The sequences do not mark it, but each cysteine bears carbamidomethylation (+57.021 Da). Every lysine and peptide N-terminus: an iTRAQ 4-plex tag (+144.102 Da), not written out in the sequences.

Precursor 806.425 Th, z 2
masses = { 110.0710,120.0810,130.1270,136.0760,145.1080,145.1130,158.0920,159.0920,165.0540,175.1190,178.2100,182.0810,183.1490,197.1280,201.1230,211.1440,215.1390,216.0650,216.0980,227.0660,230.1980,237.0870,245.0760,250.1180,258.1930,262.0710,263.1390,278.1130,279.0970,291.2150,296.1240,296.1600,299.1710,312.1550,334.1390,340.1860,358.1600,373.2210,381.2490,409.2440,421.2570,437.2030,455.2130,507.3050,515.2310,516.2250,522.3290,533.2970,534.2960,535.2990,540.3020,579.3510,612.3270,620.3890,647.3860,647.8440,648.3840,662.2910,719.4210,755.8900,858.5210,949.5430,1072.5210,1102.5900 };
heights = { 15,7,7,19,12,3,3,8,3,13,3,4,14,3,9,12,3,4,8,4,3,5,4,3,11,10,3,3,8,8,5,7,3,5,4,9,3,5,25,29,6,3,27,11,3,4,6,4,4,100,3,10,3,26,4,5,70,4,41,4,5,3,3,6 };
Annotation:
* 136.0760 = immonium Y
* 145.1080 = whole tag
* 182.0810 = y(1)
* 230.1980 = a(1)
* 258.1930 = b(1)
* 278.1130 = y(2)-H2O
* 279.0970 = y(2)-NH3
* 296.1240 = y(2)
* 340.1860 = internal PLE
* 358.1600 = internal LED
* 421.2570 = b(2)
* 455.2130 = internal PLED
* 507.3050 = a(3)
* 535.2990 = b(3)
* 620.3890 = a(4)
* 648.3840 = b(4)
* 858.5210 = b(6)
* 1102.5900 = b(8)
Best candidate: IYNIPLEDLTNY - almost certain
Mods: only the fixed ones; Formula: C72[13C]3H114N15[15N]O23; Calculated mass: 1610.8314 Da; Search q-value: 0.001; Source protein: Stabilizer of axonemal microtubules 1 (Saxo1, B1AXP3); Location: 198-209; Organism: Mus musculus; Neutral mass: 1610.835 Da; Stretches of unproven order: P5-L6, E7-D8, L9-T10

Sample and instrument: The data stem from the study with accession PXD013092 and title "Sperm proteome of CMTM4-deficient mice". Organism(s): Mus musculus. Recorded for this sample: material: sperm; itraq mix: Cmtm4 knockout and wild type. Digestion was done with trypsin. Data were collected on Q Exactive.